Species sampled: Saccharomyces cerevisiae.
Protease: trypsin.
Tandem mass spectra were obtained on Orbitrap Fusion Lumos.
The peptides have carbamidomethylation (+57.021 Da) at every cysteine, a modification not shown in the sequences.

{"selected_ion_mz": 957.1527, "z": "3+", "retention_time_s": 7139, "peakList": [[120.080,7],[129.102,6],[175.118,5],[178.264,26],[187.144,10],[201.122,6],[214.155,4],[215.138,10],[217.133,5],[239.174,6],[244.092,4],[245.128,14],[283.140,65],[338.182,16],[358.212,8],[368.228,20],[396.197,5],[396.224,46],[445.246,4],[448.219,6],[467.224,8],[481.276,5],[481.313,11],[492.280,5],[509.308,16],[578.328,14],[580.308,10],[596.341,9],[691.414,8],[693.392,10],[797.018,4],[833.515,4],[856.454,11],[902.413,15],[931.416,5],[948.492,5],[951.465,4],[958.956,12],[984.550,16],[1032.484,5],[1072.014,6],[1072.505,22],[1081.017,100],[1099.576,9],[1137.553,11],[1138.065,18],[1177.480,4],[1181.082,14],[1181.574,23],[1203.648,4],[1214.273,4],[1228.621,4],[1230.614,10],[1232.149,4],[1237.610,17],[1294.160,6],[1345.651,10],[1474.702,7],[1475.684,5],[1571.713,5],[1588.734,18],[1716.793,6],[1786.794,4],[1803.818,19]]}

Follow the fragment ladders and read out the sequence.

Precursor m/z 957.1527 at 3+ works out to 2868.436 Da neutral mass.

From a start of water plus a proton (19.018), the y ions read from the C-terminal end:
y1 175.118: +156.100 = R
y2 338.182: +163.064 = Y
y3 467.224: +129.042 = E
y4 580.308: +113.084 = L/I
y5 693.392: +113.084 = L/I
y6 856.454: +163.062 = Y
y7 984.550: +128.096 = K
y8 1099.576: +115.026 = D
y9 1230.614: +131.038 = M
y10 1345.651: +115.037 = D
y11 1474.702: +129.051 = E
y12 1588.734: +114.032 = N
y13 1716.793: +128.059 = Q
y14 1803.818: +87.025 = S
Taking the last y ion from MH+ leaves 1065.63 = a gap, left open

In the b series, reading runs from the N-terminus and begins at a proton (1.007):
b? 283.140: +282.133 = a gap, left open
b? 396.224: +113.084 = L/I
b? 509.308: +113.084 = L/I
b? 596.341: +87.033 = S

Given the precursor mass, the b ion at 596.341 and the y ion at 1803.818 break bonds that are 470.29 apart: a gap, left open

Combined: [282.133 Da]LLS[470.29 Da]SQNEDMDKYLLEYR. These steps give only the mass of each gap. Leu and Ile weigh the same, so both are written L.

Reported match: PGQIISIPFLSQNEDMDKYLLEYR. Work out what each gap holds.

PGQ accounts for the 282.133 gap (calc. 282.133).
IPFL accounts for the 470.29 gap (calc. 470.289).
Whole peptide: calculated 2868.437 Da, measured 2868.436.

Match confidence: 99%
Explained peaks: [(120.080, "immonium F"), (175.118, "y1"), (201.122, "internal-IS"), (217.133, "internal-PF-CO"), (244.092, "internal-NE"), (245.128, "internal-PF"), (283.140, "b3"), (338.182, "y2"), (358.212, "internal-IPF"), (368.228, "a4"), (396.224, "b4"), (445.246, "internal-SIPF"), (467.224, "y3"), (481.313, "a5"), (492.280, "b5-NH3"), (509.308, "b5"), (578.328, "b6-H2O"), (580.308, "y4"), (596.341, "b6"), (691.414, "b7-H2O"), (693.392, "y5"), (856.454, "y6"), (902.413, "y14(2+)"), (958.956, "y15(2+)"), (984.550, "y7"), (1032.484, "y16(2+)"), (1072.014, "y17-H2O(2+)"), (1072.505, "y17-NH3(2+)"), (1081.017, "y17(2+)"), (1099.576, "y8"), (1137.553, "y18(2+)"), (1138.065, "y18(2+) isotope"), (1181.082, "y19(2+)"), (1181.574, "y19(2+) isotope"), (1228.621, "y20-H2O(2+)"), (1230.614, "y9"), (1237.610, "y20(2+)"), (1294.160, "y21(2+)"), (1345.651, "y10"), (1474.702, "y11"), (1571.713, "y12-NH3"), (1588.734, "y12"), (1716.793, "y13"), (1786.794, "y14-NH3"), (1803.818, "y14")]